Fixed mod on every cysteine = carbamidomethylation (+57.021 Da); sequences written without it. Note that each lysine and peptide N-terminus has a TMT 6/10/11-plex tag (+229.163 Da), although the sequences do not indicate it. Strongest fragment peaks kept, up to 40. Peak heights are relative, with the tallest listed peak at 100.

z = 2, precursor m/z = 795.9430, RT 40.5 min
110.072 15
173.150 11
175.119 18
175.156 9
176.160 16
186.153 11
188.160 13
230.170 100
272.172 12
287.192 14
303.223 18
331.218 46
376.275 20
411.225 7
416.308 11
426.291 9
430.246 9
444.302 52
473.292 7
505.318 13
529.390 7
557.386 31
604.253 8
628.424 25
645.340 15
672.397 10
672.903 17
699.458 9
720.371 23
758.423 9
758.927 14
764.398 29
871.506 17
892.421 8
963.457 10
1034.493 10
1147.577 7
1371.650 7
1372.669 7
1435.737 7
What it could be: {"TLLAAGDKDGDG": "99%"}
Intensity explained: 64%
Cleavages seen: 8 of 11
Organism: Mus musculus
Cleavage: one end was not made by the enzyme
Residues whose order the peaks leave open: G6-D7, K8-D9, G10-D11
Fragment matches: y5 (720.371), y7 (892.421), y8 (963.457), y9 (1034.493), y10 (1147.577), b1 (331.218), b2 (444.302), b3 (557.386), b4 (628.424), b5 (699.458), b7 (871.506), b9^2+ (672.397), b11^2+ (758.423), b2-18 (426.291), a1 (303.223), a2 (416.308), a3 (529.390), internal-DK (473.292), internal-GDKD (645.340), intact tag (230.170), b11^2+ isotope (758.927)

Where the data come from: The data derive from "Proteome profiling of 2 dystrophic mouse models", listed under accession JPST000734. The biological source of the sample is Mus musculus. Recorded for this sample: strain: C57BL/6 background; material: tibialis anterior muscle; health: mixed: healthy and Duchenne muscular dystrophy models; time: 16 weeks of age; multiplexed genotypes: wild type, mdx, mdx52 (3 mice each); fraction: IEF fraction 17. Protease for the digest: trypsin. Fragmentation was carried out by HCD, with Q Exactive as the instrument.